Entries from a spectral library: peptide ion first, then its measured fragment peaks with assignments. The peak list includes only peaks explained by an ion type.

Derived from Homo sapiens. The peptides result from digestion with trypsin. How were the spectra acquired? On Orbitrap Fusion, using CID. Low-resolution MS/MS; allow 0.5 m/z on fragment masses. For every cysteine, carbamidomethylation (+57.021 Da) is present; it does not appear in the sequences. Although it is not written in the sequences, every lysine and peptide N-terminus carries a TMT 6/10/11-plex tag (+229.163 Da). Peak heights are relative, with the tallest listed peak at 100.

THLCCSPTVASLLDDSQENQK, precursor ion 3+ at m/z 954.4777
376.28 24 y1+
618.37 29 y3+
678.73 42 b10++
722.31 37 b11++
747.21 40 y4+
769.75 64 b12-H2O++
778.92 28 b12++
835.34 34 b13++
875.37 31 y5+
892.87 78 b14++
941.55 23 b15-H2O++
994.17 32 b16++
1049.29 31 b17-NH3++ or b17-H2O++
1057.93 44 b17++
1077.20 28 y7+
1078.27 23 y7+ M+1
1122.68 86 b18++
1179.59 34 b19++
1192.20 43 y8+
1193.22 37 y8+ M+1
1243.76 100 b20++
1305.41 34 y9+
Reliability: high, 99%

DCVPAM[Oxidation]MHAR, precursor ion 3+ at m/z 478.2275
345.28 25 b1+
383.43 55 y3+
386.63 16 b5++
415.36 100 y7++
460.17 54 b6++
505.19 34 b2+
506.28 10 b2+ M+1
514.22 17 y4+
604.21 69 b3+
629.86 11 b9++
661.17 17 y5+
829.21 29 y7+
830.30 9 y7+ M+1
Reliability: high, 98%